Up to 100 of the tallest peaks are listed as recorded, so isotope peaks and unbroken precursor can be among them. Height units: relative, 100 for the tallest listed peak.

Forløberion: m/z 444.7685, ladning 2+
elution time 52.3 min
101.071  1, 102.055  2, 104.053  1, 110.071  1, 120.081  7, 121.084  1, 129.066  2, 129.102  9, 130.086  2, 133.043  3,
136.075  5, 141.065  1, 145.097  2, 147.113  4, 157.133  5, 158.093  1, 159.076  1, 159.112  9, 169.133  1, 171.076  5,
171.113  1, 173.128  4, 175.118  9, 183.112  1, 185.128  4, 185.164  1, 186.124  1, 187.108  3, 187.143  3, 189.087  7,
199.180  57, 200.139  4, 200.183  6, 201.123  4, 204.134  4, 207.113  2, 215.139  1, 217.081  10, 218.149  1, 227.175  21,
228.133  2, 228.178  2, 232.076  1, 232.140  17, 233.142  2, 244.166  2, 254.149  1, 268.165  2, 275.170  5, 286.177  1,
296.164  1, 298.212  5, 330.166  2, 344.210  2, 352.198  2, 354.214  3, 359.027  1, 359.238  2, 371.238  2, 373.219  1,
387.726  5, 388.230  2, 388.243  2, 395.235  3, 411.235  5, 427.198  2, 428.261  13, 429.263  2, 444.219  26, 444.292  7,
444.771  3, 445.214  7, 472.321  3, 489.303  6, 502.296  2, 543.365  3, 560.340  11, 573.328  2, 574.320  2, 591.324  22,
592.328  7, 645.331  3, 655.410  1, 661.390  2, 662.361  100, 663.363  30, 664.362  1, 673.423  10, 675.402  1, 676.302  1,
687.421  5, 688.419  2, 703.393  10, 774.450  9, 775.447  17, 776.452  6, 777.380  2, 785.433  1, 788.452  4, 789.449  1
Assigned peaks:
mz,ion
136.075,Y immonium
157.133,internal IA-CO
158.093,y1-NH3
175.118,y1
185.128,internal IA
199.180,a2
200.183,a2 isotope
227.175,b2
228.178,b2 isotope
254.149,internal GPV
296.164,y5++
298.212,b3
354.214,y3-NH3
371.238,y3
411.235,y4-NH3
428.261,y4
429.263,y4 isotope
444.771,precursor++
591.324,y5
592.328,y5 isotope
645.331,y6-NH3
662.361,y6
663.363,y6 isotope
664.362,y6 2nd isotope
775.447,y7
776.452,y7 isotope
Top candidate: IIAYGPVR, secure, 99%
Modifications: none | Elemental formula: C42H69N11O10 | Theoretical neutral mass: 887.5229 Da | Error: -0.5 ppm | Intensity explained: 54% | Measured neutral mass: 887.522 Da
Probably mixed in: TDLATLAGK/2 at m/z 445.25, with y1 147.113, y2 204.134, b2 217.081, y3 275.170, b3 330.166, y5 489.303, y6 560.340, y7 673.423, y8 788.452

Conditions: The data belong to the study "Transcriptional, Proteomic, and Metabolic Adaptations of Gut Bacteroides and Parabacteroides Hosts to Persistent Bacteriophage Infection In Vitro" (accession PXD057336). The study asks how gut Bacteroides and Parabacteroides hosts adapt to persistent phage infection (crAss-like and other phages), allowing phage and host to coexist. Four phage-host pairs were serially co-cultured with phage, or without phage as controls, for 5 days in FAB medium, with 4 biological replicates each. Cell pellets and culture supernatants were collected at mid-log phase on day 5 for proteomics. Cleaved with trypsin. Instrument: Orbitrap Exploris 480; fragmentation: HCD.